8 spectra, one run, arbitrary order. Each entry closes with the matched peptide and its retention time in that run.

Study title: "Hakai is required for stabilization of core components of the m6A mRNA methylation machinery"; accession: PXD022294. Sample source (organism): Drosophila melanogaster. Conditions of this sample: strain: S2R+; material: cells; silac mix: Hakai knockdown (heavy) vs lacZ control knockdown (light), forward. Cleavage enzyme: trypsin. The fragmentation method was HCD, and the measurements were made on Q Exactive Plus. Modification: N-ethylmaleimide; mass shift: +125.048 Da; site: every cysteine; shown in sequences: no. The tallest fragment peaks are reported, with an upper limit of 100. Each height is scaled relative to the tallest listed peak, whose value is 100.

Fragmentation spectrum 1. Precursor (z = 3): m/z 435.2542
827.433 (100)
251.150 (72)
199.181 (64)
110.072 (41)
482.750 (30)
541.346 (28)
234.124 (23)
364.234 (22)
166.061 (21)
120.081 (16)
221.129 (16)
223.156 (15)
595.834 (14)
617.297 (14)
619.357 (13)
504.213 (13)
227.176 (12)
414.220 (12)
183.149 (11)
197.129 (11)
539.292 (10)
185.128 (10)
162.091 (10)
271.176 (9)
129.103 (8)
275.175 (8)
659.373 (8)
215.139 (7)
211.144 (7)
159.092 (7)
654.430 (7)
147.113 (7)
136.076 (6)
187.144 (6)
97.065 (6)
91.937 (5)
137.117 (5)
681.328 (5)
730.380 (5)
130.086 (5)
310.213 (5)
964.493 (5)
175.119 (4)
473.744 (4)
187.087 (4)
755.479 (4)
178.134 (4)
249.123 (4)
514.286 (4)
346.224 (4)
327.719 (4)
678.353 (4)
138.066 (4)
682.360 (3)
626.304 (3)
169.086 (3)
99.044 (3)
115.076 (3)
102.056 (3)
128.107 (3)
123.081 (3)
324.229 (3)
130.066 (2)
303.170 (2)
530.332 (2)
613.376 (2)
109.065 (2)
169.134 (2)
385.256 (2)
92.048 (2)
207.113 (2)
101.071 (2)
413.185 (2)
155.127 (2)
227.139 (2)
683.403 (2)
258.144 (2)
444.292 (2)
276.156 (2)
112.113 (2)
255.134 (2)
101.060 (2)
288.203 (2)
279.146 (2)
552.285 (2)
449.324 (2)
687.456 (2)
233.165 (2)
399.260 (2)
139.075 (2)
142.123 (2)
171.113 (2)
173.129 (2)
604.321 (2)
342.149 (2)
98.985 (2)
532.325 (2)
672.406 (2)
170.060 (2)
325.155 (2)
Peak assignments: 147.113 (y1 +K); 276.156 (y2 +E); 504.213 (y3 +C); 617.297 (y4 +I); 730.380 (y5 +I); 827.433 (y6 +P); 414.220 (y6++); 964.493 (y7 +H); 482.750 (y7++); 539.292 (y8++ +L); 595.834 (y9++ +I); 227.176 (b2 +LI); 687.456 (b6); 129.103 (y1-H2O); 130.086 (y1-NH3); 258.144 (y2-H2O); 473.744 (y7-H2O++); 199.181 (a2); 183.149 (int. PI-CO); 211.144 (int. PI); 223.156 (int. LH-CO); 251.150 (int. LH); 324.229 (int. PII); 342.149 (int. IC); 364.234 (int. ILH); 552.285 (int. PIIC); 681.328 (int. PIICE); 102.056 (immonium E); 110.072 (immonium H)
Hits: {"LILHPIICEK": "almost certain, 99%"}
Retention time: 93.4 min

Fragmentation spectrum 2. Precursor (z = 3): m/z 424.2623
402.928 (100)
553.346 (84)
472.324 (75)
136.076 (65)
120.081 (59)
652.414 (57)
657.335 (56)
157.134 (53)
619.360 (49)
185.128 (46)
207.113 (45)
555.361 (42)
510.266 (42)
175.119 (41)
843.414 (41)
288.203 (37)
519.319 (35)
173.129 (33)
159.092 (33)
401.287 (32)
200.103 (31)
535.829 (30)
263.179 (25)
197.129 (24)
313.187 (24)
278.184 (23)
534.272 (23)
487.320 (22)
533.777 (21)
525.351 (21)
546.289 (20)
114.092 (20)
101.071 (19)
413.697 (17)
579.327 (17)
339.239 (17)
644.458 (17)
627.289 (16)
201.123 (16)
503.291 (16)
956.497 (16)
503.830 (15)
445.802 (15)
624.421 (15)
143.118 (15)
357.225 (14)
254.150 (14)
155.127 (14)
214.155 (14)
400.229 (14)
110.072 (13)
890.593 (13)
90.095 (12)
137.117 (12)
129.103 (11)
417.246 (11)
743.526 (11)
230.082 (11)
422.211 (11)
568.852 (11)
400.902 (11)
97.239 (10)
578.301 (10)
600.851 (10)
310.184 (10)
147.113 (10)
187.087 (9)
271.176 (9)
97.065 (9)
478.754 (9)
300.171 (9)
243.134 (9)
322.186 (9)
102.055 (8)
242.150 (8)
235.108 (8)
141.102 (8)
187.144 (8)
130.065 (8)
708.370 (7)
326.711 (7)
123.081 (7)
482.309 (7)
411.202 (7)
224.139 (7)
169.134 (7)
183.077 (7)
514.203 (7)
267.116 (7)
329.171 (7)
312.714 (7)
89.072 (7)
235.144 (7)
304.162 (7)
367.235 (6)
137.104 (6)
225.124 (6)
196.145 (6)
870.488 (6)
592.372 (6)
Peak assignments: 175.119 (y1 +R); 288.203 (y2 +L); 401.287 (y3 +I); 472.324 (y4 +A); 619.360 (y5 +M[Oxidation]); 310.184 (y5++); 535.829 (y9++); 592.372 (y10++ +L); 201.123 (b2 +SL); 357.225 (b3 +R); 553.346 (b5 +PV); 652.414 (b6 +V); 326.711 (b6++); 400.229 (b7++ +M[Oxidation]); 870.488 (b8 +A); 271.176 (y2-NH3); 555.361 (y5-CH4SO); 278.184 (y5-CH4SO++); 503.830 (y9-CH4SO++); 173.129 (a2); 525.351 (a5); 624.421 (a6); 402.928 (precursor-CH4SO+++)
Hits: {"SLRPVVM[Oxidation]AILR": "almost certain, 99%"}
Retention time: 83.2 min

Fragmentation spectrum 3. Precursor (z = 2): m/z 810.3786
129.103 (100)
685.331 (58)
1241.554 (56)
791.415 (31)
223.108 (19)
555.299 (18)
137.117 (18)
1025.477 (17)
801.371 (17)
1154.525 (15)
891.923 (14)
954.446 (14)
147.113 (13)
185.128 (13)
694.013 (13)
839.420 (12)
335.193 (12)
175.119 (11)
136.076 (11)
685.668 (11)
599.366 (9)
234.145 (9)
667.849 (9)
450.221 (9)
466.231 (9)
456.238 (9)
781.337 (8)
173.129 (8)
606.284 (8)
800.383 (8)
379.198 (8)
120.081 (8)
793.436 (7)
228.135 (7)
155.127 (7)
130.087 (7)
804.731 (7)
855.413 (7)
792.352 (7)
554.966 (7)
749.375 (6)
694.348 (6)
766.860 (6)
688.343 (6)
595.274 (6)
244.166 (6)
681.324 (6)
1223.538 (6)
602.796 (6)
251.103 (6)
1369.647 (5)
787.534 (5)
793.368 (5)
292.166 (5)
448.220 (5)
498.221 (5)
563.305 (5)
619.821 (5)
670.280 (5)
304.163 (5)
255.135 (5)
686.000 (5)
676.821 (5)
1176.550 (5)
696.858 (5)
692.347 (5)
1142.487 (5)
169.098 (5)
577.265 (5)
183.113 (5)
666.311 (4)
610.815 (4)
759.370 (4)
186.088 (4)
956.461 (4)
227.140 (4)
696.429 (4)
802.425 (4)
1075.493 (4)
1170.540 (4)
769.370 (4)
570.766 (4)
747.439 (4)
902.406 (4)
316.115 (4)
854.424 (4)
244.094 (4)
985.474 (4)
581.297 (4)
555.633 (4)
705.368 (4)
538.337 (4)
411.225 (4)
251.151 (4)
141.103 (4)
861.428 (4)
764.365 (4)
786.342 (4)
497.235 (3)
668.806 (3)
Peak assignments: 147.113 (y1 +K); 234.145 (y2 +S); 335.193 (y3 +T); 450.221 (y4 +D); 563.305 (y5 +I); 692.347 (y6 +E); 839.420 (y7 +F); 954.446 (y8 +D); 1025.477 (y9 +A); 1154.525 (y10 +E); 1241.554 (y11 +S); 1369.647 (y12 +K); 685.331 (y12++); 766.860 (y13++ +Y); 251.103 (b2 +SY); 379.198 (b3 +K); 466.231 (b4 +S); 595.274 (b5 +E); 666.311 (b6 +A); 781.337 (b7 +D); 1170.540 (b10 +FEI); 129.103 (y1-H2O); 130.087 (y1-NH3); 1223.538 (y11-H2O); 676.821 (y12-NH3++); 448.220 (b4-H2O); 577.265 (b5-H2O); 223.108 (a2); 801.371 (precursor-H2O++); 292.166 (int. YK); 316.115 (int. EAD); 120.081 (immonium F); 136.076 (immonium Y)
Hits: {"SYKSEADFEIDTSK": "almost certain, 99%"}
Retention time: 59.7 min

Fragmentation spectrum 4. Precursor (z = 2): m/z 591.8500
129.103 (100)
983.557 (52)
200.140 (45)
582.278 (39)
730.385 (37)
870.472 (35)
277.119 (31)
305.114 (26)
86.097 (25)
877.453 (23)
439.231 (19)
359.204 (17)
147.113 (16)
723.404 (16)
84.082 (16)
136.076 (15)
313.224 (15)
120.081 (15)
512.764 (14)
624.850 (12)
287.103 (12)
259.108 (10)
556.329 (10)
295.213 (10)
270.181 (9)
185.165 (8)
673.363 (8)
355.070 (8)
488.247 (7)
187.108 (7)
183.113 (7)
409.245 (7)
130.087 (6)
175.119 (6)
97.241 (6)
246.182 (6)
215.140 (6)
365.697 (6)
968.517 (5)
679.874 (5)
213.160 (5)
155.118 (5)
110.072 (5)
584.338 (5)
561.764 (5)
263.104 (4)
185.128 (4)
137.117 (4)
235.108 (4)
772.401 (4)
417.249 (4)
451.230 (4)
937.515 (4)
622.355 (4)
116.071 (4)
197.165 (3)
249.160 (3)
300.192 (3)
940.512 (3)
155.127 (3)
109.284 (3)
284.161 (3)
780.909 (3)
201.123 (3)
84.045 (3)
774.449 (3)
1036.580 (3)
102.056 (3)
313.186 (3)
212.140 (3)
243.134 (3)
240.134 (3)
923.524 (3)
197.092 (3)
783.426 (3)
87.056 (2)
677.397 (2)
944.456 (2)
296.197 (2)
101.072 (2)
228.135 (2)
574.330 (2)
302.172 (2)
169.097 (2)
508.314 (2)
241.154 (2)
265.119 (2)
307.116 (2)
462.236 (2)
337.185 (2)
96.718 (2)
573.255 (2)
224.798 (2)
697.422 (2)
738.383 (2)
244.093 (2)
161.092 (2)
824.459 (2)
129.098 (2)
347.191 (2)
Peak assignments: 147.113 (y1 +K); 246.182 (y2 +V); 409.245 (y3 +Y); 508.314 (y4 +V); 622.355 (y5 +N); 723.404 (y6 +T); 870.472 (y7 +F); 983.557 (y8 +L); 556.329 (y9++ +K); 200.140 (b2 +AK); 313.224 (b3 +L); 774.449 (b7); 937.515 (b8 +Y); 1036.580 (b9 +V); 129.103 (y1-H2O); 130.087 (y1-NH3); 183.113 (b2-NH3); 295.213 (b3-H2O); 296.197 (b3-NH3); 462.236 (int. FTNV); 84.082 (immonium K-NH3); 86.097 (immonium L/I); 87.056 (immonium N); 120.081 (immonium F); 136.076 (immonium Y)
Hits: {"AKLFTNVYVK": "almost certain, 99%"}
Retention time: 63.8 min

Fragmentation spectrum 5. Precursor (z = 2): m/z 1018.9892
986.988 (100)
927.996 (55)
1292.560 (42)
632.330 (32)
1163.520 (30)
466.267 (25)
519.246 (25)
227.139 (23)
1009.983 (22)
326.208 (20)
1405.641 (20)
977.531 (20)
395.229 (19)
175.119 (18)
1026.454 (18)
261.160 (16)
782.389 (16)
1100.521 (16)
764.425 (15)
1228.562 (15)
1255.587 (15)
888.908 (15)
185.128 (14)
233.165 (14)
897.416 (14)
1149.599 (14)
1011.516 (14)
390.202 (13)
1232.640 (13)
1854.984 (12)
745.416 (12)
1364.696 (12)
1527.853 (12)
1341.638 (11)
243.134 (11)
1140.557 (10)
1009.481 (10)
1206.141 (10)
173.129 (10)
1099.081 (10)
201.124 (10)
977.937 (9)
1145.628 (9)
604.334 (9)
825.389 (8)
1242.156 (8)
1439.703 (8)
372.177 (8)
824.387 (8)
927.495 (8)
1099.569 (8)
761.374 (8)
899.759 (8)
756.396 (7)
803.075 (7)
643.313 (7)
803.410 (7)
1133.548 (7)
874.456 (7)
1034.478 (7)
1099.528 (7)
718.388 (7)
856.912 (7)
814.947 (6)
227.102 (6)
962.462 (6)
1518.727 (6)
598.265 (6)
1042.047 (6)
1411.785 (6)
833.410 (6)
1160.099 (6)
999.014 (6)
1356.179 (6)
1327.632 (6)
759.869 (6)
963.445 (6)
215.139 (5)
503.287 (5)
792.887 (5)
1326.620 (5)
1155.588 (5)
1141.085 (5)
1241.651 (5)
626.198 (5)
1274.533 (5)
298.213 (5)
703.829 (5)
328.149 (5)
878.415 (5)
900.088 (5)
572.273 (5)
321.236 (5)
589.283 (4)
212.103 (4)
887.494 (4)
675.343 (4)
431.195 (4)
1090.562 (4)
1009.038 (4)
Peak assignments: 175.119 (y1 +R); 598.265 (y4 +FM[Oxidation]E); 782.389 (y6 +AL); 897.416 (y7 +D); 1026.454 (y8 +E); 1163.520 (y9 +H); 1292.560 (y10 +E); 1405.641 (y11 +I); 1518.727 (y12 +L); 759.869 (y12++); 824.387 (y13++ +E); 888.908 (y14++ +E); 261.160 (b2 +FI); 390.202 (b3 +E); 519.246 (b4 +E); 632.330 (b5 +L); 745.416 (b6 +I); 874.456 (b7 +E); 1011.516 (b8 +H); 1140.557 (b9 +E); 1255.587 (b10 +D); 1326.620 (b11 +A); 1439.703 (b12 +L); 718.388 (y6-CH4SO); 833.410 (y7-CH4SO); 962.462 (y8-CH4SO); 1228.562 (y10-CH4SO); 1341.638 (y11-CH4SO); 856.912 (y14-CH4SO++); 233.165 (a2); 604.334 (a5); 986.988 (precursor-CH4SO++); 1009.983 (precursor-H2O++); 372.177 (int. IEE); 1327.632 (b11 M+1)
Hits: {"FIEELIEHEDALFM[Oxidation]ER": "almost certain, 99%"}
Retention time: 146.4 min

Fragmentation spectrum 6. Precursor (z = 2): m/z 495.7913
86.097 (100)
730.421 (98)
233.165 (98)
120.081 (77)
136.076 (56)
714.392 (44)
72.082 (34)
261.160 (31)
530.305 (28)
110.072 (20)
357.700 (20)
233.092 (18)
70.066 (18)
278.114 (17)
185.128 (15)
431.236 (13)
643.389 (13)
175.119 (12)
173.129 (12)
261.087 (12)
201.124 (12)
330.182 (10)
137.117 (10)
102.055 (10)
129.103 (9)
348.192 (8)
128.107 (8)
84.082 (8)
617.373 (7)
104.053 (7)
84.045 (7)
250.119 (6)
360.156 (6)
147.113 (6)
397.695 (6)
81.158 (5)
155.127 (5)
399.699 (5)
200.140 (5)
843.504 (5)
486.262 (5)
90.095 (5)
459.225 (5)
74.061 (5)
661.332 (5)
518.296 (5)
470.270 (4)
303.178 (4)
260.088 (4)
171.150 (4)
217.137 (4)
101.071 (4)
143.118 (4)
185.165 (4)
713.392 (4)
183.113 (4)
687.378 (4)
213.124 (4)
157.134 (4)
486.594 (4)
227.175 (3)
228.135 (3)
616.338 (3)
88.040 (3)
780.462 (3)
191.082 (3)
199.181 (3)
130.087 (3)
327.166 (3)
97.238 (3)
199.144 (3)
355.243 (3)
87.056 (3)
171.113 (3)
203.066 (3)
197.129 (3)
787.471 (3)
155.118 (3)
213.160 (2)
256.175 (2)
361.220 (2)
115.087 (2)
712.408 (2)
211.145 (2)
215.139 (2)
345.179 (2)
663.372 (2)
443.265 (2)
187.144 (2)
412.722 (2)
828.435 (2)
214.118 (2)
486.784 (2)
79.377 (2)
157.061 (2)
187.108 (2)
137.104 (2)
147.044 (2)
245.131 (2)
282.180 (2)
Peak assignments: 175.119 (y1 +R); 303.178 (y2 +Q); 431.236 (y3 +Q); 530.305 (y4 +V); 643.389 (y5 +I); 730.421 (y6 +S); 843.504 (y7 +L); 261.160 (b2 +FL); 348.192 (b3 +S); 712.408 (y6-H2O); 713.392 (y6-NH3); 330.182 (b3-H2O); 443.265 (b4-H2O); 233.165 (a2); 486.784 (precursor-H2O++); 173.129 (int. LS-CO); 183.113 (int. LS-H2O); 185.165 (int. IV-CO); 200.140 (int. VQ-CO); 201.124 (int. LS); 213.160 (int. IV); 228.135 (int. VQ); 72.082 (immonium V); 84.045 (immonium Q-NH3); 86.097 (immonium L/I); 101.071 (immonium Q); 120.081 (immonium F)
Hits: {"FLSIVQQR": "almost certain, 99%"}
Retention time: 70.7 min

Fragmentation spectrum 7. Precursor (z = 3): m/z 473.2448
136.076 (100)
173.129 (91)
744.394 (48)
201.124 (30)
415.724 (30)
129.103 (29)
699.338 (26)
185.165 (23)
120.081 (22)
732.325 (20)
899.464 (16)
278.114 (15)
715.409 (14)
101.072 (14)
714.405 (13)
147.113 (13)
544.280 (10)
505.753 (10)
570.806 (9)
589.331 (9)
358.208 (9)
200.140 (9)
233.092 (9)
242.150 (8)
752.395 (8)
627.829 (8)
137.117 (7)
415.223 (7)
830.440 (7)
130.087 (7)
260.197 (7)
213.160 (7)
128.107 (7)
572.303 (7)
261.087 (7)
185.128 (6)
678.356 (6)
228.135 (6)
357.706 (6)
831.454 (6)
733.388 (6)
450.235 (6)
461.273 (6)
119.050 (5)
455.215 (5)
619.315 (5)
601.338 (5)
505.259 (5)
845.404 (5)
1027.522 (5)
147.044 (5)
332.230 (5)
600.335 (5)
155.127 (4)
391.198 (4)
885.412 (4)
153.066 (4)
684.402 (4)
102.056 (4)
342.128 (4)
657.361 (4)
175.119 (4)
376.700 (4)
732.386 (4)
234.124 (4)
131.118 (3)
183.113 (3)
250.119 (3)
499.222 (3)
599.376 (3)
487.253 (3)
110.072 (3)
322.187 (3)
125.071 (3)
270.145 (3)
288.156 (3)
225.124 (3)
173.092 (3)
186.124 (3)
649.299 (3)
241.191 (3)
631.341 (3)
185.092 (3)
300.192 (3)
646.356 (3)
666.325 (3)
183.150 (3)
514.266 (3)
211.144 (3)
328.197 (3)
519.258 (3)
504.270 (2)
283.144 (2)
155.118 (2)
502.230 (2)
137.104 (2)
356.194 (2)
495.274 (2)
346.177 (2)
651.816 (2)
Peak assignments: 147.113 (y1 +K); 332.230 (y3 +GK); 461.273 (y4 +E); 589.331 (y5 +Q); 752.395 (y6 +Y); 376.700 (y6++); 899.464 (y7 +F); 450.235 (y7++); 1027.522 (y8 +Q); 514.266 (y8++); 570.806 (y9++ +L); 627.829 (y10++ +N); 278.114 (b2 +YN); 391.198 (b3 +L); 519.258 (b4 +Q); 666.325 (b5 +F); 129.103 (y1-H2O); 130.087 (y1-NH3); 572.303 (y5-NH3); 505.259 (y8-H2O++); 505.753 (y8-NH3++); 619.315 (y10-NH3++); 261.087 (b2-NH3); 502.230 (b4-NH3); 649.299 (b5-NH3); 250.119 (a2); 356.194 (int. NLQ); 101.072 (immonium Q); 102.056 (immonium E); 120.081 (immonium F); 136.076 (immonium Y)
Hits: {"YNLQFYQEGKK": "almost certain, 99%"}
Retention time: 61.8 min

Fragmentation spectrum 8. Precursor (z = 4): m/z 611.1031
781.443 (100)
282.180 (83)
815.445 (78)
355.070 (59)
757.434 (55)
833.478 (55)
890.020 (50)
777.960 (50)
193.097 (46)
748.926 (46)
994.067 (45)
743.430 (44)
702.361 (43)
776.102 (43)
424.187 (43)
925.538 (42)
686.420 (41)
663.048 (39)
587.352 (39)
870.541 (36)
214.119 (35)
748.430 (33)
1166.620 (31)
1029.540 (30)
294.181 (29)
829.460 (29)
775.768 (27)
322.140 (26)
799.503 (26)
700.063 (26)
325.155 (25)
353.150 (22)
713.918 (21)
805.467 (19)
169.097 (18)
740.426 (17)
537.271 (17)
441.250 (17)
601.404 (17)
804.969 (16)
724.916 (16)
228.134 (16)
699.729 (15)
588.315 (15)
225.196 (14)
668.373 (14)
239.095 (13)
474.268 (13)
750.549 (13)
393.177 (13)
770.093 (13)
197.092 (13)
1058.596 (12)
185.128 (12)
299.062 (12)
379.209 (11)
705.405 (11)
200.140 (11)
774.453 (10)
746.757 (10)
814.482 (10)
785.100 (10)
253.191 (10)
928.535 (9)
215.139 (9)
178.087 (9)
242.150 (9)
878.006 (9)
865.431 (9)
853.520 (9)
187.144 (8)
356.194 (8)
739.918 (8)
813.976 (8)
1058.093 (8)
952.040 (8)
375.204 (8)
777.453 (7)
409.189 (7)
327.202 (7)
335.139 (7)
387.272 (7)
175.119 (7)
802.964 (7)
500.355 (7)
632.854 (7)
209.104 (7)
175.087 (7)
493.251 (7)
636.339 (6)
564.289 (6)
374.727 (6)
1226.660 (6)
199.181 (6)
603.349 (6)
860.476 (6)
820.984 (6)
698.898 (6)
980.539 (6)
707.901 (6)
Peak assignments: 294.181 (y2 +FK); 441.250 (y3 +F); 588.315 (y4 +F); 702.361 (y5 +N); 815.445 (y6 +L); 928.535 (y7 +I); 1226.660 (y10 +PNS); 748.430 (y12++ +RL); 804.969 (y13++ +L); 890.020 (y15++ +LG); 925.538 (y16++ +A); 994.067 (y17++ +H); 663.048 (y17+++); 1058.093 (y18++ +Q); 743.430 (y19+++ +L); 781.443 (y20+++ +N); 214.119 (b2 +VN); 327.202 (b3 +L); 713.918 (b13++); 757.434 (b14++ +S); 813.976 (b15++ +I); 739.918 (y12-NH3++); 197.092 (b2-NH3); 705.405 (b13-NH3++); 748.926 (b14-NH3++); 805.467 (b15-NH3++); 185.128 (int. AL); 200.140 (int. NL-CO); 209.104 (int. HA); 228.134 (int. NL); 242.150 (int. LQ); 356.194 (int. NLQ); 375.204 (int. LNF); 379.209 (int. LQH); 409.189 (int. NFF); 493.251 (int. NLQH); 814.482 (b15++ M+1); 1058.596 (y18++ M+1)
Hits: {"VNLQHALGLRLPNSILNFFFK": "almost certain, 99%"}
Retention time: 152.6 min